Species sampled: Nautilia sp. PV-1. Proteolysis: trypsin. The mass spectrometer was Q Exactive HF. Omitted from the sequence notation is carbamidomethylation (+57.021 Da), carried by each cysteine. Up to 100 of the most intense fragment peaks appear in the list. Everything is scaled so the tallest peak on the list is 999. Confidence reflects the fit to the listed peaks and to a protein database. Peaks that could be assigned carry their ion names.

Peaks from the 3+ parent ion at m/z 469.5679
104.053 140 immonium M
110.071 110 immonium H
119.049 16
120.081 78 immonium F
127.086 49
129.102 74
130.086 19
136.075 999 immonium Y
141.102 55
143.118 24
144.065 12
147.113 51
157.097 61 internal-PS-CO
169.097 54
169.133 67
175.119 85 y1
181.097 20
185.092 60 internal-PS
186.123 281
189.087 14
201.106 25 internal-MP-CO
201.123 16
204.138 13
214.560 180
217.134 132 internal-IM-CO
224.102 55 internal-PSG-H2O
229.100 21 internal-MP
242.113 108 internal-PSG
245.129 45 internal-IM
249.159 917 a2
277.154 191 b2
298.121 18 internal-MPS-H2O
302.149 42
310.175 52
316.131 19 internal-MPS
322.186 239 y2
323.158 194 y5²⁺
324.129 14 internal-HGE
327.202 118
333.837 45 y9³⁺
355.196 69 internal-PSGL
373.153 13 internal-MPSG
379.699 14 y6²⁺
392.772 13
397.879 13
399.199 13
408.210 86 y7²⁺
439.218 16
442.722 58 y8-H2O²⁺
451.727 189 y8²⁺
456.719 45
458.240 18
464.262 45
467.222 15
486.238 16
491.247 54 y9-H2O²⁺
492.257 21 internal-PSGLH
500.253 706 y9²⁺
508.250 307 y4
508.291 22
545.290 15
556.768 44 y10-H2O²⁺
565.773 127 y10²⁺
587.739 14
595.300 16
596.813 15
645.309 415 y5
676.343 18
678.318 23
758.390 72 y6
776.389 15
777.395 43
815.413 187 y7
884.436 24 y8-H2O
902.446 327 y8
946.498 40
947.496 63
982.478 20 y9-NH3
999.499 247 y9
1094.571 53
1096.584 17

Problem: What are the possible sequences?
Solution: {"YIMPSGLHGEFR": 0.99}